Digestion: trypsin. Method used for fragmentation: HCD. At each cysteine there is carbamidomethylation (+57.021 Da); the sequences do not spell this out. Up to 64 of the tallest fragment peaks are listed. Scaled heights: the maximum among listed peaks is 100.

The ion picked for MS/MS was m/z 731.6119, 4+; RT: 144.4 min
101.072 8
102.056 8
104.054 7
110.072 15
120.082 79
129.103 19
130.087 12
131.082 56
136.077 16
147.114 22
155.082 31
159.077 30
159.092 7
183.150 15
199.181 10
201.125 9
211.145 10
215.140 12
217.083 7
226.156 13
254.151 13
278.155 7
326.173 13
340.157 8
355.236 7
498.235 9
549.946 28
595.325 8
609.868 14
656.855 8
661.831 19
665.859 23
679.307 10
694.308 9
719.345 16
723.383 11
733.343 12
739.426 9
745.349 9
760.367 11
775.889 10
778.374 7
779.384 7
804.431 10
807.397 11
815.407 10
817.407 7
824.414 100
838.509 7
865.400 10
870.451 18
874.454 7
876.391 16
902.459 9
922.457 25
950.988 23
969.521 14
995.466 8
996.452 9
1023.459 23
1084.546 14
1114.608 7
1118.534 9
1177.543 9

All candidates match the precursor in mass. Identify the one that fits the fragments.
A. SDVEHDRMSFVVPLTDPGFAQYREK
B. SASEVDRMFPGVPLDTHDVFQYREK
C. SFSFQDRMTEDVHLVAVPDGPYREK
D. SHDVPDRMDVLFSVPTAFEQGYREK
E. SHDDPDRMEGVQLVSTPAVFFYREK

The answer is B. How many b and y ions match? 3 for A, 20 for B, 2 for C, 2 for D and 2 for E.

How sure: very high, 99%
Fragment annotation: 824.414 (y13^2), 120.082 (imm(F)), 131.082 (a2), 155.082 (internal-PG), 159.077 (b2), 549.946 (y13^3), 922.457 (y23^3), 950.988 (y16^2), 1023.459 (b9), 147.114 (y1), 661.831 (y10^2), 129.103 (y1-18), 870.451 (y6), 136.077 (imm(Y)), 876.391 (b8), 719.345 (y11^2), 183.150 (internal-PL-28), 110.072 (imm(H)), 1084.546 (y8), 969.521 (y7), 254.151 (internal-PGV), 326.173 (internal-PLD), 130.087 (y1-17), 723.383 (y5), 815.407 (y13-18^2), 679.307 (internal-PLDTHD), 775.889 (y12^2), 211.145 (internal-PL), 745.349 (b7), 902.459 (y15^2), 1177.543 (b11), 595.325 (y4), 101.072 (imm(Q)), 995.466 (a9), 102.056 (imm(E)), 104.054 (imm(M)), 817.407 (y20^3), 217.083 (internal-SE)